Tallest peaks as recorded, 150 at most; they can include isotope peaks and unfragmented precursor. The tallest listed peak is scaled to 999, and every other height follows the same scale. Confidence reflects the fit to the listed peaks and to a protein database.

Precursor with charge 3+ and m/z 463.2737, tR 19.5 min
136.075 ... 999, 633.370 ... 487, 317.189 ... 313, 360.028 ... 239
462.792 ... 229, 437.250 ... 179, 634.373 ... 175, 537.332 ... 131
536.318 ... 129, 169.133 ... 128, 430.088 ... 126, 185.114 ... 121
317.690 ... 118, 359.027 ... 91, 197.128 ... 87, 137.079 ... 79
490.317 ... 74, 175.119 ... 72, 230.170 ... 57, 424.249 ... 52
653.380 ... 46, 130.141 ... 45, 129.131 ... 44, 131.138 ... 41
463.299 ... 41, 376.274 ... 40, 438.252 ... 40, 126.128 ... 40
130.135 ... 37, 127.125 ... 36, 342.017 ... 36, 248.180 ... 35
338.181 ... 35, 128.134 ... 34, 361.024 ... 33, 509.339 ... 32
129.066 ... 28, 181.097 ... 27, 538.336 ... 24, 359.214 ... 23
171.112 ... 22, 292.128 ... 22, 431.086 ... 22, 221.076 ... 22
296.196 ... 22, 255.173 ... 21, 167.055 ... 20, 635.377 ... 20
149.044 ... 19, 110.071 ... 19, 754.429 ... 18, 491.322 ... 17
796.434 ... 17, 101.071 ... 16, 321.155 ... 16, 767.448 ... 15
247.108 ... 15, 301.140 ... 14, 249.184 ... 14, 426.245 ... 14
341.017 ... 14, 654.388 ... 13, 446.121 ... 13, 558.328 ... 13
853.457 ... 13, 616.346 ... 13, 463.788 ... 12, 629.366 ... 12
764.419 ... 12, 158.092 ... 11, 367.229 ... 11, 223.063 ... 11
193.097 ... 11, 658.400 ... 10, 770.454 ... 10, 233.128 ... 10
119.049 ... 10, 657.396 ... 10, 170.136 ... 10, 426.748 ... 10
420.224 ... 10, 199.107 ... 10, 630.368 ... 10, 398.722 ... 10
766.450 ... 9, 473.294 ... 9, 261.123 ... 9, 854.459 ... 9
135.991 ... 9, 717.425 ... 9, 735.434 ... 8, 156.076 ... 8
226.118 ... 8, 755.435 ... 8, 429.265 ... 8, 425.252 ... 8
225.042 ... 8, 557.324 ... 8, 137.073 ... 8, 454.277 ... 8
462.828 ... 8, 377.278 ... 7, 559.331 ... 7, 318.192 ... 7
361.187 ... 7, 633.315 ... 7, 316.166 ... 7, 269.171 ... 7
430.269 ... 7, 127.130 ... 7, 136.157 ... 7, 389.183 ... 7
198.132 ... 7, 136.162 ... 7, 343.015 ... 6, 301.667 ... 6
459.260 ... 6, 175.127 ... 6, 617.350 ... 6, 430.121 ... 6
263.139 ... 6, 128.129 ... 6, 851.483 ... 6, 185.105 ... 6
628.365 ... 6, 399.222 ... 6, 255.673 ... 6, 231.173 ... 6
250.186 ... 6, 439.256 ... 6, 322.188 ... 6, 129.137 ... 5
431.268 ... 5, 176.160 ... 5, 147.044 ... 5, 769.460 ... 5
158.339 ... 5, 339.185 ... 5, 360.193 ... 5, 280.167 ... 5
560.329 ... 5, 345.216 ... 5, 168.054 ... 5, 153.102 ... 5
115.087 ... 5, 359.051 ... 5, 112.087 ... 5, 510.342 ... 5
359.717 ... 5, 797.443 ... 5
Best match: [TMT6plex]-HGLPTYNK[TMT6plex], probability 99%
Modified residues: a TMT 6/10/11-plex tag on the N-terminus and a TMT 6/10/11-plex tag on K8
Bonds covered: 7 of 7
Ion assignments: 110.071 -> imm. H | 126.128 -> tag reporter | 127.125 -> tag reporter | 127.130 -> tag reporter | 128.129 -> tag reporter | 128.134 -> tag reporter | 129.131 -> tag reporter | 129.137 -> tag reporter | 130.135 -> tag reporter | 130.141 -> tag reporter | 131.138 -> tag reporter | 136.075 -> imm. Y | 230.170 -> cleaved tag | 231.173 -> cleaved tag M+1 | 269.171 -> b(3) 2+ | 359.214 -> b(5)-H2O 2+ | 359.717 -> b(5)-H2O 2+ M+1 | 367.229 -> b(1) | 376.274 -> y(1) | 377.278 -> y(1) M+1 | 424.249 -> b(2) | 425.252 -> b(2) M+1 | 426.245 -> y(5) 2+ | 426.748 -> y(5) 2+ M+1 | 473.294 -> y(2)-NH3 | 490.317 -> y(2) | 491.322 -> y(2) M+1 | 509.339 -> a(3) | 510.342 -> a(3) M+1 | 537.332 -> b(3) | 538.336 -> b(3) M+1 | 653.380 -> y(3) | 654.388 -> y(3) M+1 | 717.425 -> b(5)-H2O | 735.434 -> b(5) | 754.429 -> y(4) | 755.435 -> y(4) M+1 | 851.483 -> y(5)

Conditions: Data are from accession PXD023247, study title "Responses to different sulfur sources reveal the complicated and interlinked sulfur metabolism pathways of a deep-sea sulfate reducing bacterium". The sample derives from Oceanidesulfovibrio marinus. Digest: trypsin. Spectra from Q Exactive Plus, fragmentation method HCD.